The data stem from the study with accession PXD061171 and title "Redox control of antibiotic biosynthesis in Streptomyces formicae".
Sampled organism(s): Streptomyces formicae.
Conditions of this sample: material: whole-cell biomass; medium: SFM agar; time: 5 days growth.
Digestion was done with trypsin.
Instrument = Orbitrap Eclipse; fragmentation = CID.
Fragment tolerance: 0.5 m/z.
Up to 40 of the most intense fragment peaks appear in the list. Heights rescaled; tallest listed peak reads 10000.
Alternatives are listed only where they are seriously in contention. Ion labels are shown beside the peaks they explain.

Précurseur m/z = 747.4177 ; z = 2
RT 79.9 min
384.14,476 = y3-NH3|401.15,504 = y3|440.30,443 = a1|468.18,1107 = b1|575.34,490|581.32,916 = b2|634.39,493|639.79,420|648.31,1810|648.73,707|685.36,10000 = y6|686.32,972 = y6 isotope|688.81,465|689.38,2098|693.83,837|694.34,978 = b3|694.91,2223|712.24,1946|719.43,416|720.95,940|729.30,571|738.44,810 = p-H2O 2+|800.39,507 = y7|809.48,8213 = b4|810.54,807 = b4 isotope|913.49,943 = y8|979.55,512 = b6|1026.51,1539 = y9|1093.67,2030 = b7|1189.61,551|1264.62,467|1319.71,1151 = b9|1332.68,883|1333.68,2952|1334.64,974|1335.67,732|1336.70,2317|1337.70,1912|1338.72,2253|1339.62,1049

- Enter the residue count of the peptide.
  The peptide has 10 residues.

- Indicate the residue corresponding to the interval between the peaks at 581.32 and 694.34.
  Gap 113.02: leucine or isoleucine (L/I), residue mass 113.08.

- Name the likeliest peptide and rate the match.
  (+304.21)-YLLDGLNPER, probability 99%

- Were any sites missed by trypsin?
  It has none.

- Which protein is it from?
  Butyryl-CoA dehydrogenase (KY5_0317c, A0A291Q1G0), residues 237 to 246.

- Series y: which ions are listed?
  y3, y6, y7, y8 and y9.